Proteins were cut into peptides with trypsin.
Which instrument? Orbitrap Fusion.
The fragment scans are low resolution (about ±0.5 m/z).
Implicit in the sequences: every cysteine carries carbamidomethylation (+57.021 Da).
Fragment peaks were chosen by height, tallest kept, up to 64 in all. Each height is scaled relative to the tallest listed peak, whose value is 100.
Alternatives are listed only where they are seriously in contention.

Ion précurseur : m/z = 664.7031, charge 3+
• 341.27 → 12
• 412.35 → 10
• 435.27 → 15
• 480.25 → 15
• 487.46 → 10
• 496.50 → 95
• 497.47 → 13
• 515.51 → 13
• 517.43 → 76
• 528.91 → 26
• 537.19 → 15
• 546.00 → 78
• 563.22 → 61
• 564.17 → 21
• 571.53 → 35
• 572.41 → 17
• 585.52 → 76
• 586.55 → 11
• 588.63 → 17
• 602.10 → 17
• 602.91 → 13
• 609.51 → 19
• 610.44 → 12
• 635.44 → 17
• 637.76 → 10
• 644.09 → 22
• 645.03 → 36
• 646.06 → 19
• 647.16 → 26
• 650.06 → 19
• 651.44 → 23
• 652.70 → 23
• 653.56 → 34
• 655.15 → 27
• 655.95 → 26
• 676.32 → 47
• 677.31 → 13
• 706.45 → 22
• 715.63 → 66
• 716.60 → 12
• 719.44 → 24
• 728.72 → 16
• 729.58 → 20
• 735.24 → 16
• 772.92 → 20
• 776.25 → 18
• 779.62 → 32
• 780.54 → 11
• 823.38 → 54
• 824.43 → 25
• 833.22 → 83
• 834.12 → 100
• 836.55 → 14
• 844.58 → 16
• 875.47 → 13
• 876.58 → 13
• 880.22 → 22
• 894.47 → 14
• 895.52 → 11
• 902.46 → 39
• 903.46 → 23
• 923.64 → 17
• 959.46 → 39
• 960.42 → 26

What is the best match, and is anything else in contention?
AEGVHVLPVGPLFLQNSSK (prob. 99%)

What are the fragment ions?
546.00  y10^2
585.52  b12^2
517.43  y9^2
715.63  b14^2
563.22  y5
823.38  y7
676.32  y6
902.46  b9
959.46  b10
779.62  b15^2
960.42  b10 13C
528.91  b11^2
824.43  y7 13C
903.46  b9 13C
880.22  b17^2
706.45  b14-18^2 or b7
644.09  y12^2
564.17  y5 13C
923.64  b18^2
480.25  b10^2
435.27  y4
836.55  b16^2
677.31  y6 13C
412.35  y7^2